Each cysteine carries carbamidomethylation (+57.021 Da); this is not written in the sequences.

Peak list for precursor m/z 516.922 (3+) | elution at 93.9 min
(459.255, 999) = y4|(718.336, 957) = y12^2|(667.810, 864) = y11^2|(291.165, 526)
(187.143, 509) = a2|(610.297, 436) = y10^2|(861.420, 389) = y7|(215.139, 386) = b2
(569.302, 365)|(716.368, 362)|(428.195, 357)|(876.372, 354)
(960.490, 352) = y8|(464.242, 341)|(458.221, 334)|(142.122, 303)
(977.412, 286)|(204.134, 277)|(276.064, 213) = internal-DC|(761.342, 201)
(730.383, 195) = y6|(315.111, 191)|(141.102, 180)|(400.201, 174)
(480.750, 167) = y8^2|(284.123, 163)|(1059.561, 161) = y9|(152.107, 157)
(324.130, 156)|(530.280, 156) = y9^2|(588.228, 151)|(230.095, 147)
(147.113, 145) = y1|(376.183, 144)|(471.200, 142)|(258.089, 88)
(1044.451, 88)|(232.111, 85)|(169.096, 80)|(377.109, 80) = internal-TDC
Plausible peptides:
#1 LTDCVVMRDPNTK | near certain, 99%
PTMs: only the fixed ones | Chemical formula: C63H109N19O22S2 | Calculated monoisotopic mass: 1547.7436 Da | Intensity explained: 52% | Precursor neutral mass: 1547.744 Da

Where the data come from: The sample was obtained from Homo sapiens. Sample details: strain: U2OS; material: whole cell lysate; method: SILAC (light vs heavy arginine), Q Exactive Top10 DDA. Fragmented using HCD.